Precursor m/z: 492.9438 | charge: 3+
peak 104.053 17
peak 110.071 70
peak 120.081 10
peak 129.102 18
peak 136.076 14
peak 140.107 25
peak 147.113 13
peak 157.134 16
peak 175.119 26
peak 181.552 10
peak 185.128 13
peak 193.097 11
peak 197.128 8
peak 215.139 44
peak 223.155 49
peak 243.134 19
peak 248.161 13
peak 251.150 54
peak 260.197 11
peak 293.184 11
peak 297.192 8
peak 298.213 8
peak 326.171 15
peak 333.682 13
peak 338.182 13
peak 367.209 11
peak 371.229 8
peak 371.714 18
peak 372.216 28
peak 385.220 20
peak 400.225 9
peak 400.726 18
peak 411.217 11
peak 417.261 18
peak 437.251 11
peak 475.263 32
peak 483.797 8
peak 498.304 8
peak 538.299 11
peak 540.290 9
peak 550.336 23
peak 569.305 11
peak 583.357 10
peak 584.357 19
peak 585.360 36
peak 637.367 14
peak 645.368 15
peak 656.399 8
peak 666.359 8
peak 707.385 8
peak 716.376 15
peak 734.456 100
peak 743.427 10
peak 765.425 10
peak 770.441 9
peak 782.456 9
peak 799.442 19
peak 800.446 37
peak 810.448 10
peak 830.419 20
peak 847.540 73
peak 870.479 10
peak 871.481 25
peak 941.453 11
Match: IGHQSK[Propionyl]NAPVELK [weak]
Neutral mass: 1475.810 Da
Explained peaks: 147.113 [y(1)], 260.197 [y(2)], 585.360 [y(5)], 293.184 [y(5)(2+)], 656.399 [y(6)], 770.441 [y(7)], 707.385 [b(6)], 411.217 [b(7)(2+)], 129.102 [y(1)-H2O], 371.229 [y(3)-H2O], 372.216 [y(3)-NH3], 110.071 [Imm-H]

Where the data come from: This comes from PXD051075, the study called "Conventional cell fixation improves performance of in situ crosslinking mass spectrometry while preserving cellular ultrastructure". Organisms in this study: Escherichia coli and Homo sapiens. Digestion: trypsin. Peptides were fragmented with HCD and the spectra were recorded on Orbitrap Eclipse.